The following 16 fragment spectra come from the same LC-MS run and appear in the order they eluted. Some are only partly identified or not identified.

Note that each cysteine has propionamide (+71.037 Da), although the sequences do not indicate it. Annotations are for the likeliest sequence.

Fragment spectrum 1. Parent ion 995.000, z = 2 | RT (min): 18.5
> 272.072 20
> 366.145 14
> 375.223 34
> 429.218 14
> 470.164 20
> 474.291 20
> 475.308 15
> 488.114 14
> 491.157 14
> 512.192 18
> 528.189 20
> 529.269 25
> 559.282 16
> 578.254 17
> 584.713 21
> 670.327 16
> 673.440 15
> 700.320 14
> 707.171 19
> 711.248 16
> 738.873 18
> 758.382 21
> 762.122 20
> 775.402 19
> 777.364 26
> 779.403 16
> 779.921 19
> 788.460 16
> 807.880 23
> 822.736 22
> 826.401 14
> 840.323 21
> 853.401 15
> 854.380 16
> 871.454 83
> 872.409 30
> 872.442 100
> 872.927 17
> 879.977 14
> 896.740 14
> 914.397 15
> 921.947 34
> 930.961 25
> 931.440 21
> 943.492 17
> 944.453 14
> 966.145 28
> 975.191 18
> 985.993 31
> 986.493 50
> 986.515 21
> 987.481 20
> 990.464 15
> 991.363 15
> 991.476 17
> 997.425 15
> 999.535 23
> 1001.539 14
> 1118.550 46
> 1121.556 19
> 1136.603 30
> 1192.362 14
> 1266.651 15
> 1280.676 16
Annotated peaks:
375.223,y3 +EVK
474.291,y4 +V
871.454,y9
999.535,y10 +K
1136.603,y11 +H
779.403,y15²⁺
853.401,b8
990.464,b9 +H
1118.550,b10 +K
807.880,b16²⁺
872.409,b17²⁺ +E
921.947,b18²⁺ +V
985.993,prec-H2O²⁺
986.493,prec-NH3²⁺
991.476,b9+i
Possible identities:
1. CGSLGNIHHKPGGGQ(deam)VEVK, 0.75

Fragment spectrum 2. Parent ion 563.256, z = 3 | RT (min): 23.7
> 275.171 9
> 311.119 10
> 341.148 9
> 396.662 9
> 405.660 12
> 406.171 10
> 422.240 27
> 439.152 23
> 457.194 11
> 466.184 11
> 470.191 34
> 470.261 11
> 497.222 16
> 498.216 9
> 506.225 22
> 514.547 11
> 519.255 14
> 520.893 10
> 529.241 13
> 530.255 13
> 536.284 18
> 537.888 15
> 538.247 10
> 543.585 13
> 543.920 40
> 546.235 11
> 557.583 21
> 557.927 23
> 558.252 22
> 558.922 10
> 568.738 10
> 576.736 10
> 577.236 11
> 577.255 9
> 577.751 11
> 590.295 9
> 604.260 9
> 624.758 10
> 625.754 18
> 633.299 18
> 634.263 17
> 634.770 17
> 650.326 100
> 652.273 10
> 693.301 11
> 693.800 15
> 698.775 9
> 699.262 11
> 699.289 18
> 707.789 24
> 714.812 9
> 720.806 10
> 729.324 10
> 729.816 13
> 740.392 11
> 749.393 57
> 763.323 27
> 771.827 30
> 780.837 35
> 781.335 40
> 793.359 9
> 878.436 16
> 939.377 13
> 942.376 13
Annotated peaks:
275.171,y2 +QK
422.240,y3 +F
536.284,y4 +N
650.326,y5 +N
749.393,y6 +V
878.436,y7 +E
341.148,b5²⁺
405.660,b6²⁺ +E
939.377,b7 +E
470.191,b7²⁺
576.736,b9²⁺ +VN
519.255,y4-NH3
633.299,y5-NH3
771.827,y12-NH3²⁺
396.662,b6-H2O²⁺
624.758,b10-H2O²⁺
698.775,b11-NH3²⁺
557.583,prec-NH3³⁺
577.236,b9²⁺+i
Possible identities:
1. KKELEEEVNNFQK and an iron(III) ion in place of three protons (+52.911 Da), position not fixed by the fragments, 0.90

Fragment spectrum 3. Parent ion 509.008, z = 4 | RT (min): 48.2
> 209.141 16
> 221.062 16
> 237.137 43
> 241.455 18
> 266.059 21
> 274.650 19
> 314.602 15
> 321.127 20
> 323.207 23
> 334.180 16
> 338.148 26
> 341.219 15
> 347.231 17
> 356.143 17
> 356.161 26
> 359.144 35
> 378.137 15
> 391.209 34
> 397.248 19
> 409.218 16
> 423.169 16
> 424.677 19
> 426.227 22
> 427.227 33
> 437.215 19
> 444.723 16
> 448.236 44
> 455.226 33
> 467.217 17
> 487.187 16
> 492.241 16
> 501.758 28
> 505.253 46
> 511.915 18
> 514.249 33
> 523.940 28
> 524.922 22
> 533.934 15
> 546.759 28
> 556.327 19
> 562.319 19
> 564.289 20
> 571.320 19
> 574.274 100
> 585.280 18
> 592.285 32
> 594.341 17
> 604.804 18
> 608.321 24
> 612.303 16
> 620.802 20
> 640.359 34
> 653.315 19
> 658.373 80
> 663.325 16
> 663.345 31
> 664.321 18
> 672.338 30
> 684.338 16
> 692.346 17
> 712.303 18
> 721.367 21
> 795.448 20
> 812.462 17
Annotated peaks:
347.231,y3 +LSK
356.143,y6²⁺ +PVD(fe)
721.367,y12²⁺
237.137,b2 +HV
391.209,b4 +PG
448.236,b5 +G
505.253,b6 +G
592.285,b7 +S
663.325,y11-NH3²⁺
574.274,b7-H2O
209.141,a2
564.289,a7
341.219,internal VQI
455.226,internal PGGGSV
Possible identities:
1. HVPGGGSVQIVYKPVDLSK + an iron(III) ion in place of three protons (+52.911 Da) (site open), 0.25

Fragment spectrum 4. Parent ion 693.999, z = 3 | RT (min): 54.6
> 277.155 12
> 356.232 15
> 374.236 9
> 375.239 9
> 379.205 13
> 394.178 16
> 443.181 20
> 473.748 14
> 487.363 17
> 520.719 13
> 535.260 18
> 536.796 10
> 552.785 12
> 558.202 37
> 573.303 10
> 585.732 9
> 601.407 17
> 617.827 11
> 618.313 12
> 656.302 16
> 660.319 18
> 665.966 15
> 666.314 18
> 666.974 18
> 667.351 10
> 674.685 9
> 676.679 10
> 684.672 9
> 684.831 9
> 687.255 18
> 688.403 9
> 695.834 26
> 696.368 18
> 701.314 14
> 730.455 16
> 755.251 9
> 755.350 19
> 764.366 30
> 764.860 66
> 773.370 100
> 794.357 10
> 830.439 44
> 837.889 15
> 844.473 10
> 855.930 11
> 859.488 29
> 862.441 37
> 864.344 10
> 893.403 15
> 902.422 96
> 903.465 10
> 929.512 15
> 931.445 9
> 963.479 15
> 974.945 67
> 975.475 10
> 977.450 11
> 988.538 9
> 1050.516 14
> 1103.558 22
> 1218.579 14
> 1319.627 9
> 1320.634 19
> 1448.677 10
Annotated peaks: no assignments
Possible identities: unassigned

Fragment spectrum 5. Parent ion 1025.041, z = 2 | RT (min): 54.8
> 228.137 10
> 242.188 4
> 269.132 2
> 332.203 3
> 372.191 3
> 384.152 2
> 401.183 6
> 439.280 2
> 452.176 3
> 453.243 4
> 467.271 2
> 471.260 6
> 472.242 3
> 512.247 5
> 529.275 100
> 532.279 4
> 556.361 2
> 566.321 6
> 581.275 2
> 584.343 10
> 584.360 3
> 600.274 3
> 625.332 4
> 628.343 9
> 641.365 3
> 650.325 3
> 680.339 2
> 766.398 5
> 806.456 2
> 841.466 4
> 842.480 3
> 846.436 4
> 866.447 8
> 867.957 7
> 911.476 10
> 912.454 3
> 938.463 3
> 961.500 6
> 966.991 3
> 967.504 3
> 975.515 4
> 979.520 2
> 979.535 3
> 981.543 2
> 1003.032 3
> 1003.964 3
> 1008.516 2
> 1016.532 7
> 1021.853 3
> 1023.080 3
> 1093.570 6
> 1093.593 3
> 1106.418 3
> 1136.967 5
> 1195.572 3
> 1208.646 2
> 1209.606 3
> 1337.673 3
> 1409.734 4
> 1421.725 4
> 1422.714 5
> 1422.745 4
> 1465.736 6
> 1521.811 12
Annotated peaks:
529.275,y6
628.343,y7 +V
866.447,y9 +TH
979.535,y10 +I
1093.570,y11 +N
1465.736,y15
867.957,y17²⁺ +K(fo)I
911.476,y18²⁺ +S
975.515,y19²⁺ +Q
228.137,b2 +VQ
471.260,b4 +SK(fo)
584.343,b5 +I
641.365,b6 +G
841.466,b8 +SL
1421.725,b13
512.247,y6-NH3
966.991,y19-NH3²⁺
453.243,b4-H2O
566.321,b5-H2O
1016.532,prec-NH3²⁺
372.191,internal QSK(fo)
Possible identities:
1. VQSK(fo)IGSLDNITHVPGGGNK, 0.80
2. VQS(fo)KIGSLDNITHVPGGGNK, 0.10

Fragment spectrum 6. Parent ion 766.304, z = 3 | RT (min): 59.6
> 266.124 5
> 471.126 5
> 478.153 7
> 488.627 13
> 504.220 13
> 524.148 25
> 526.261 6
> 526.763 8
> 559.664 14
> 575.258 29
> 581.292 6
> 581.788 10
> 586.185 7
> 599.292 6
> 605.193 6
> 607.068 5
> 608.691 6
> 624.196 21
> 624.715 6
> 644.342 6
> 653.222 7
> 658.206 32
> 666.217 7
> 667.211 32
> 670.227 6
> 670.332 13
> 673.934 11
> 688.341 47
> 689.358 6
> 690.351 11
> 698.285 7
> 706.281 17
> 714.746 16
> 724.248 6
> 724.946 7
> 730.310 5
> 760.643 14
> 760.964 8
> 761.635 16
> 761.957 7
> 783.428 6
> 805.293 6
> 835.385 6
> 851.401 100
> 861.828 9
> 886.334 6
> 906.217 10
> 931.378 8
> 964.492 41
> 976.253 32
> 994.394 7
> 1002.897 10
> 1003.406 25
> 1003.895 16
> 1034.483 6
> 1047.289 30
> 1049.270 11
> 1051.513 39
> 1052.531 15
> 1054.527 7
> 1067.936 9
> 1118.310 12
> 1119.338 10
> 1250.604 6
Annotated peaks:
504.220,y4
575.258,y5 +A
688.341,y6 +I
851.401,y7 +Y
964.492,y8 +L
1051.513,y9 +S
526.261,y9²⁺
1250.604,y11 +AQ
1002.897,y20²⁺
976.253,b10
1047.289,b11 +A
1118.310,b12 +A
1034.483,y9-NH3
581.292,y10-H2O²⁺
581.788,y10-NH3²⁺
994.394,y20-NH3²⁺
760.643,prec-NH3³⁺
Possible identities:
1. YEGSGEDGGAAAQSLYIANHAY + an iron(III) ion in place of three protons (+52.911 Da) (site open), 0.40

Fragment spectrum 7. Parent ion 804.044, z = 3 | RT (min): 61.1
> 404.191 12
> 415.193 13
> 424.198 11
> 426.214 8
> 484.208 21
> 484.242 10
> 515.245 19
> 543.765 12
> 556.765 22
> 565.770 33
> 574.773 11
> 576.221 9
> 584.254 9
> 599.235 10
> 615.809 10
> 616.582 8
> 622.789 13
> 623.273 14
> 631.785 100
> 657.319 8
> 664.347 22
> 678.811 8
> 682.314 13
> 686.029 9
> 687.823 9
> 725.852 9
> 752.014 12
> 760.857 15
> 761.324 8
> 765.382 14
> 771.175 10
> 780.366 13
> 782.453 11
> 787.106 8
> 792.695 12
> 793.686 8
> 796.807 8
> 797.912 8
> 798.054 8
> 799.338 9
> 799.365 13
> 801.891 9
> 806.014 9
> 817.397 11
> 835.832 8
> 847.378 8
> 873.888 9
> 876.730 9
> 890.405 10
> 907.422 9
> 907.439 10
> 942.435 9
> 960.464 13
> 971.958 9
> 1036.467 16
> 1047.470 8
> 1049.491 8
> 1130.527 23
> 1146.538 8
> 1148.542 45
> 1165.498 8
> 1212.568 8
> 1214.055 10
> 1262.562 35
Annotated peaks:
404.191,y3 +NN(deam)R
664.347,y5 +FI
907.422,y7 +QD
1036.467,y8 +E
1165.498,y9 +E
1262.562,y10 +P
631.785,y10²⁺
682.314,y11²⁺ +T
576.221,b5
847.378,b8 +LAS
424.198,b8²⁺
960.464,b9 +I
1148.542,b11 +ST
574.773,b11²⁺
687.823,b13²⁺ +PE
873.888,b16²⁺ +EQD
890.405,y7-NH3
622.789,y10-H2O²⁺
623.273,y10-NH3²⁺
415.193,b8-H2O²⁺
942.435,b9-H2O
515.245,b10-H2O²⁺
1130.527,b11-H2O
565.770,b11-H2O²⁺
678.811,b13-H2O²⁺
484.208,internal PEEQ
599.235,internal PEEQD
Possible identities:
1. M(ox)YGAHLASISTPEEQDFINN(deam)R, 0.60
2. M(ox)YGAHLASISTPEEQDFIN(deam)NR, 0.35

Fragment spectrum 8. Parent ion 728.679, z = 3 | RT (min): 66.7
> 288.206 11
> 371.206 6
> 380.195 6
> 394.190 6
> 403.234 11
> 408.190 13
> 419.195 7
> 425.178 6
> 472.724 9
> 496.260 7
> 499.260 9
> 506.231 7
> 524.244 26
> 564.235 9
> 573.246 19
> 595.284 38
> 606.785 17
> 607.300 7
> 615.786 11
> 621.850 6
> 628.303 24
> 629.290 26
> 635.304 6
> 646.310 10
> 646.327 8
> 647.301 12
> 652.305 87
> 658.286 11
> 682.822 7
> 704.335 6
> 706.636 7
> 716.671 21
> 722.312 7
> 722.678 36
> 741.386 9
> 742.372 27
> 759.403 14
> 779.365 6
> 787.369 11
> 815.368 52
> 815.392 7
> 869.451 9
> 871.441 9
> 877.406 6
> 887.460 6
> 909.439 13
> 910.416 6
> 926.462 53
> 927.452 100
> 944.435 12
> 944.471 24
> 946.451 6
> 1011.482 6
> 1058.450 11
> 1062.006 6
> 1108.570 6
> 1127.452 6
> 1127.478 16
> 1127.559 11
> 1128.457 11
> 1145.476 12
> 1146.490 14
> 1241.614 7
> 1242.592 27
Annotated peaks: no assignments
Possible identities: unidentified

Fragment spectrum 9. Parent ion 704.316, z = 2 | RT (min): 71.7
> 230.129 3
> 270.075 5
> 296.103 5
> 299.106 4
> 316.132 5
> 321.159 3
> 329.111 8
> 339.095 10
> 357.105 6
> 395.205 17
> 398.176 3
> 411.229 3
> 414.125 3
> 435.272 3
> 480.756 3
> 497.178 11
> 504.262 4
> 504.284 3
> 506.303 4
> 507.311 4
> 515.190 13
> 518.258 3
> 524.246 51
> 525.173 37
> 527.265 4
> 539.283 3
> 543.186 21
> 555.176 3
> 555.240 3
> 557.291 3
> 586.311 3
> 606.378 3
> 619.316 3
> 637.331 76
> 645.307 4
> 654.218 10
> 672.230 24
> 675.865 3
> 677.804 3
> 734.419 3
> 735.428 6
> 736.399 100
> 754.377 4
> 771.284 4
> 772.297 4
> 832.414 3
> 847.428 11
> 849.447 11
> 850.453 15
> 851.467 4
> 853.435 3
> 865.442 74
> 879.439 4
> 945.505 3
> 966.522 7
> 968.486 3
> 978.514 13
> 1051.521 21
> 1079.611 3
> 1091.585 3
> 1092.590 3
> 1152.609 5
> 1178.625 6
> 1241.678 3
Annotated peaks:
395.205,y3 +GYR
524.246,y4 +E
637.331,y5 +I
736.399,y6 +V
865.442,y7 +E
1051.521,y8 +W
270.075,b3 +D(-h2o)DG
357.105,b4 +S
543.186,b5 +W
672.230,b6 +E
321.159,y2-NH3
619.316,y5-H2O
847.428,y7-H2O
339.095,b4-H2O
525.173,b5-H2O
654.218,b6-H2O
329.111,a4
515.190,a5
316.132,internal WE
Possible identities:
1. D(-h2o)DGSWEVIEGYR, 0.40
2. DD(-h2o)GSWEVIEGYR, 0.40
3. DDGS(-h2o)WEVIEGYR, 0.10

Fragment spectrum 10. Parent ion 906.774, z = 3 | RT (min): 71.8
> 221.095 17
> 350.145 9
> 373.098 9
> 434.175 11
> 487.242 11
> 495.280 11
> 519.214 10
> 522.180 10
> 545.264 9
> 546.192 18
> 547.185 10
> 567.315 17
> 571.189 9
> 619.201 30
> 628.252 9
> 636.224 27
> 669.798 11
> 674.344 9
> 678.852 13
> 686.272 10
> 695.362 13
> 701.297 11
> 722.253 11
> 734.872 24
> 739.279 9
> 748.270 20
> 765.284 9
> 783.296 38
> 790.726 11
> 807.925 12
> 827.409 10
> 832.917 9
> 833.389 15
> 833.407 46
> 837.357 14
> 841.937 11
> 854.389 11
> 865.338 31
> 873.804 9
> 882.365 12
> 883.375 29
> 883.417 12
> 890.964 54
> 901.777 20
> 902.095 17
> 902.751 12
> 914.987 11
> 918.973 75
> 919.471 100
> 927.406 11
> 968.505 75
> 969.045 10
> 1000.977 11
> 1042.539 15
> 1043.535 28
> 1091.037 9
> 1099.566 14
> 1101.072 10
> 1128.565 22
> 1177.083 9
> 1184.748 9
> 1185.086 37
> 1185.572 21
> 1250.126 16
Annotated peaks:
927.406,y7
734.872,y12²⁺
841.937,y14²⁺ +TI
918.973,y16²⁺ +GP
968.505,y17²⁺ +V
1185.086,y21²⁺
221.095,b2 +GY
522.180,b5 +EN(deam)G
636.224,b6 +N
783.296,b7 +F
882.365,b8 +V
350.145,y5-NH3²⁺
832.917,y14-H2O²⁺
833.407,y14-NH3²⁺
619.201,b6-NH3
765.284,b7-H2O
865.338,b8-NH3
919.471,y16²⁺+i
Possible identities:
1. GYEN(deam)GNFVGPTIISNVKPNMTCYK, 0.85
2. GYENGN(deam)FVGPTIISNVKPNMTCYK, 0.05

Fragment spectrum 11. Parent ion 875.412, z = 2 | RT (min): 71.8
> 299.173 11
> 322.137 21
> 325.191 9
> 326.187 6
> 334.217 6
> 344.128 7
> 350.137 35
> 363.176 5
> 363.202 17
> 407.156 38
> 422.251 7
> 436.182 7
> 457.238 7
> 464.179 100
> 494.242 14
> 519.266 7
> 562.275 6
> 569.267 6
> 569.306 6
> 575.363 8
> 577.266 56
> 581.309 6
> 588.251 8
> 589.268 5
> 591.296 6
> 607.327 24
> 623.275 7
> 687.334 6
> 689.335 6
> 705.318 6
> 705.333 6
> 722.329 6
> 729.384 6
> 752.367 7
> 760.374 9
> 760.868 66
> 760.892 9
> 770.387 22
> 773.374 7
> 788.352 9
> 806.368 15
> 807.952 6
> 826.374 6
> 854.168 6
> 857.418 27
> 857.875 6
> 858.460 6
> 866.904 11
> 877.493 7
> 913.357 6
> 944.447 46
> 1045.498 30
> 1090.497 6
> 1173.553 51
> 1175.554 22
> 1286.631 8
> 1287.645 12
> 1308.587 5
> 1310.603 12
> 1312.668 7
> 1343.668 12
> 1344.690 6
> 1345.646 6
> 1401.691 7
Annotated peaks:
363.202,y3 +STR
494.242,y4 +M
607.327,y5 +L
770.387,y6 +Y
857.418,y7 +S
944.447,y8 +S
1045.498,y9 +T
1173.553,y10 +Q
1286.631,y11 +L
1343.668,y12 +G
350.137,b3 +(fo)-SAY
407.156,b4 +G
464.179,b5 +G
577.266,b6 +L
705.318,b7 +Q
806.368,b8 +T
752.367,y6-H2O
773.374,y14-H2O²⁺
788.352,b8-H2O
322.137,a3
436.182,a5
866.904,prec-NH3²⁺
299.173,internal GLQ
1287.645,y11+i
Possible identities:
1. (fo)-SAYGGLQTSSYLMSTR, 0.90

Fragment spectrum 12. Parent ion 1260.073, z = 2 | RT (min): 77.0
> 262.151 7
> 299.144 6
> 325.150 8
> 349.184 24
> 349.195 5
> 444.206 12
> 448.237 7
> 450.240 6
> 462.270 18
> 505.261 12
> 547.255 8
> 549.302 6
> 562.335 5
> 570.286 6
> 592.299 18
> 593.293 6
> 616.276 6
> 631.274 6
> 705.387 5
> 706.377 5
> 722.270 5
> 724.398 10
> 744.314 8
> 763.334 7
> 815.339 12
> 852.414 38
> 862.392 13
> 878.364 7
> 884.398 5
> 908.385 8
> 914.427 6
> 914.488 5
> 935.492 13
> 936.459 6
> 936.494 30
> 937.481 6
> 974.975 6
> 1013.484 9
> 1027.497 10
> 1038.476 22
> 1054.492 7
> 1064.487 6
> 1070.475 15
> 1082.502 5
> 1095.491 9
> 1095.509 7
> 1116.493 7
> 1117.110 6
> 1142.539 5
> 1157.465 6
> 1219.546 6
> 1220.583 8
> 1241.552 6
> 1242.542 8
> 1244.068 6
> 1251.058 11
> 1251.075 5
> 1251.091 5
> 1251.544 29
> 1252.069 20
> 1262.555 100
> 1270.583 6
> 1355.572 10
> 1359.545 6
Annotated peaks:
262.151,y2 +SR
349.184,y3 +S
462.270,y4 +L
724.398,y6 +YV
935.492,y8 +PN
1038.476,y19²⁺
1095.509,y20²⁺ +N
444.206,b4
884.398,b8
1241.552,b12
706.377,y6-H2O
1251.075,prec-H2O²⁺
1251.544,prec-NH3²⁺
Possible identities:
1. TDLNPDN(deam)LQGGDDLDPNYVLSSR, 0.75

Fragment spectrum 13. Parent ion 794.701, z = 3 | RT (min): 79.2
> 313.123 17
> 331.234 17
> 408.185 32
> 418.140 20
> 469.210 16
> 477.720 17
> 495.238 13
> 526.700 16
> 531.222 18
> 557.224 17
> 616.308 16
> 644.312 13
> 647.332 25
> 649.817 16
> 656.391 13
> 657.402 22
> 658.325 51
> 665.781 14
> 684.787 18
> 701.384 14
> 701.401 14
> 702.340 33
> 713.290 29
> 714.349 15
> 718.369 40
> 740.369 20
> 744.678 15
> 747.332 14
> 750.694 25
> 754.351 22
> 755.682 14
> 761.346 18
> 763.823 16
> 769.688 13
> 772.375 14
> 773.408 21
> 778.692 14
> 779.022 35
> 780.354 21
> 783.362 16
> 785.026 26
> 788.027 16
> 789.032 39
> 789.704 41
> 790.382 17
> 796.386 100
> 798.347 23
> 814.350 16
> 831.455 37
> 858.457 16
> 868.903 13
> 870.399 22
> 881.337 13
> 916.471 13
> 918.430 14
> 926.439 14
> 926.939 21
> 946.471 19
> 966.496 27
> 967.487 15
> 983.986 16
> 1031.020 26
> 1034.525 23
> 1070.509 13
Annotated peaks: no assignments
Possible identities: no reliable match

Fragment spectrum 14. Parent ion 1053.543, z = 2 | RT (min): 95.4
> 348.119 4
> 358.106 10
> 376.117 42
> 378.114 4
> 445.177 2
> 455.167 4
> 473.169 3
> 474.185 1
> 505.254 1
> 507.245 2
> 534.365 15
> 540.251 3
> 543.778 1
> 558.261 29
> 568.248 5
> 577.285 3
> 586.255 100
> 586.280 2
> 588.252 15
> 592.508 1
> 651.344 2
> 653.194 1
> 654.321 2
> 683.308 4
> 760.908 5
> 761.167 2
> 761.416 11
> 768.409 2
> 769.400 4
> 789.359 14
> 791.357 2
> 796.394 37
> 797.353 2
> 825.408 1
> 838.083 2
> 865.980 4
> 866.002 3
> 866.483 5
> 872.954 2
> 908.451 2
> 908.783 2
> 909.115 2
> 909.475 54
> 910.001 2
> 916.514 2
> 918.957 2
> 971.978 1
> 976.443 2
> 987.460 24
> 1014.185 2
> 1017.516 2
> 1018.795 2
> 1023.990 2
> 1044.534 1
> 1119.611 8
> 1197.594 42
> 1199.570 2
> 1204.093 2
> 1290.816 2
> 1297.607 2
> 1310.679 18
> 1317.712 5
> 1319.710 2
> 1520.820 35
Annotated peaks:
577.285,y5
789.359,y7 +PD
987.460,y9 +PT
1197.594,y11 +PL
1310.679,y12 +L
1520.820,y14 +PI
760.908,y14²⁺
865.980,y16²⁺ +PI
376.117,b3 +(fo)-MES
473.169,b4 +P
586.255,b5 +I
683.308,b6 +P
796.394,b7 +I
909.475,b8 +L
1119.611,b10 +PL
1317.712,b12 +PT
358.106,b3-H2O
568.248,b5-H2O
348.119,a3
445.177,a4
558.261,a5
1044.534,prec-H2O²⁺
534.365,internal PIPIL
866.483,y16²⁺+i
Possible identities:
1. (fo)-MESPIPILPLPTPDAETEK, 0.90

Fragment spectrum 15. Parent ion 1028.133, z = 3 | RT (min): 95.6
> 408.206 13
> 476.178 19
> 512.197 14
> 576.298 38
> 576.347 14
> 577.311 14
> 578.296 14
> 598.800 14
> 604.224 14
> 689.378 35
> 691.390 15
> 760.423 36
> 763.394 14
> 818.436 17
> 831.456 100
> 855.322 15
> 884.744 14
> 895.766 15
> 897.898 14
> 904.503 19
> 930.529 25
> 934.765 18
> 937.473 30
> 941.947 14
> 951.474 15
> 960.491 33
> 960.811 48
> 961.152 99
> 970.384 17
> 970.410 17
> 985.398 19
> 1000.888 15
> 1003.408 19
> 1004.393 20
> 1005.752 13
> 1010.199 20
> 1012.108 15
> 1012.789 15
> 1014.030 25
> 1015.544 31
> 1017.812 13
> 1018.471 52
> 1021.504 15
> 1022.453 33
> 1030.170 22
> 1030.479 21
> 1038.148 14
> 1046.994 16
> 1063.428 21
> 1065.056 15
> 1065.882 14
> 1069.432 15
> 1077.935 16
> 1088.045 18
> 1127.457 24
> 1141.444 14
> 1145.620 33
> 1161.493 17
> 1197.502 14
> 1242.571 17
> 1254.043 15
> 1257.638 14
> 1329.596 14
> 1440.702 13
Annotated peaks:
576.298,y5
689.378,y6 +I
760.423,y7 +A
831.456,y8 +A
930.529,y9 +V
1145.620,y11 +SQ
1242.571,y23²⁺
1329.596,y25²⁺ +SS
512.197,b5
1003.408,b10
985.398,b10-H2O
1022.453,prec-NH3³⁺
Possible identities:
1. SYSSSSGSLM(ox)PSLENLDLSQVAAISNDLK with an iron(III) ion in place of three protons (+52.911 Da) (unlocalised), 0.40

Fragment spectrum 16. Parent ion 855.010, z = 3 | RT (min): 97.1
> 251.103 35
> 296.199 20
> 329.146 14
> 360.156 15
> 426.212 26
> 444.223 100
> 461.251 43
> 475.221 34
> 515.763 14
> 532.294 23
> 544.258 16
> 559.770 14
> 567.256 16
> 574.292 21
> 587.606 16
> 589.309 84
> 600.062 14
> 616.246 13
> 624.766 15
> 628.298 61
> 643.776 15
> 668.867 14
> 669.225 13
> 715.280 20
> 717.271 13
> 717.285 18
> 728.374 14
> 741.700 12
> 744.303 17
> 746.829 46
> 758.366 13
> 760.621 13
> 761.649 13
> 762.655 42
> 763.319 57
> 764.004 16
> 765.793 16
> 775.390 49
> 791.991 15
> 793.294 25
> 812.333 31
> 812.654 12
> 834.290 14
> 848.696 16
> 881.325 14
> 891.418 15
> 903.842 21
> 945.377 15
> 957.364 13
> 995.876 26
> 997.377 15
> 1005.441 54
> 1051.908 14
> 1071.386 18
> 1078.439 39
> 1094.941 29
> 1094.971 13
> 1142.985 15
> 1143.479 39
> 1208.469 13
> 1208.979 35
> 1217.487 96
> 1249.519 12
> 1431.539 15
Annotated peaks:
461.251,y3 +WQK
532.294,y4 +A
589.309,y5 +G
775.390,y6 +W
1005.441,y8 +DD
567.256,y9²⁺ +Q
624.766,y10²⁺ +D
746.829,y12²⁺ +PF
1142.985,y19²⁺
475.221,b4
574.292,b5 +V
1071.386,b9
444.223,y3-NH3
758.366,y6-NH3
616.246,y10-NH3²⁺
251.103,a2
296.199,internal PVV
360.156,internal DPF
1143.479,y19²⁺+i
Possible identities:
1. DYPVVSIEDPFDQDDWGAWQK + an iron(III) ion in place of three protons (+52.911 Da) (site open), 0.90

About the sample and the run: Source species: Homo sapiens. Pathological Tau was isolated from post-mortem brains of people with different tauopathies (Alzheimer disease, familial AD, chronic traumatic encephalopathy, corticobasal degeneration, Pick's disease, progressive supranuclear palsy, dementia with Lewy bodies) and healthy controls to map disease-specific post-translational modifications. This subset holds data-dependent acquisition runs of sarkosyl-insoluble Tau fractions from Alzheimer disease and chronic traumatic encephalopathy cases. Proteolysis was carried out with trypsin. The mass spectrometer was timsTOF Pro.